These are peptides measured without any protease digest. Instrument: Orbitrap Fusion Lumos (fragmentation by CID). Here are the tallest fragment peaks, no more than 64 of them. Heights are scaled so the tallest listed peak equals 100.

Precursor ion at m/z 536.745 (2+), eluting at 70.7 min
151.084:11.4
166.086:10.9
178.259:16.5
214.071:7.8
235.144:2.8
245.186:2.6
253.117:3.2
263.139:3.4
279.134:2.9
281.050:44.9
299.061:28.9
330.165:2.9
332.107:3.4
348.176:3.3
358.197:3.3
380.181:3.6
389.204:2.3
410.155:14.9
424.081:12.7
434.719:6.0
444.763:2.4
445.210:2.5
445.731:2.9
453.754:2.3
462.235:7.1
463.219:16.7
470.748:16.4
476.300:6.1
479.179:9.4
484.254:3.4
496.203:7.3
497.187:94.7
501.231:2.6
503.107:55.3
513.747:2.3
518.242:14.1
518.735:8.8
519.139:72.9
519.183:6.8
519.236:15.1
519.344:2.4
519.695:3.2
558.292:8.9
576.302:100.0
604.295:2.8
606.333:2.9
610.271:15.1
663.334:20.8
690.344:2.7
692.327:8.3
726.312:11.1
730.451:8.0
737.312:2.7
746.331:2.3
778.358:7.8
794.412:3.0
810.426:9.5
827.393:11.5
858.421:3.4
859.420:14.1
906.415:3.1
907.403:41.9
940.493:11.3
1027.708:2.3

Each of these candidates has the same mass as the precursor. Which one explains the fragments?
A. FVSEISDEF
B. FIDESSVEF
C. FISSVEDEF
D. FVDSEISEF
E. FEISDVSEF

Candidate A: FVSEISDEF. How many b and y ions match? 9 for A, 3 for B, 5 for C, 3 for D and 3 for E.

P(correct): 99%
Peaks accounted for:
166.086  y1 +F
410.155  y3 +DE
497.187  y4 +S
610.271  y5 +I
463.219  b4
576.302  b5 +I
663.334  b6 +S
778.358  b7 +D
907.403  b8 +E
479.179  y4-H2O
445.210  b4-H2O
558.292  b5-H2O
330.165  int SEI
332.107  int SDE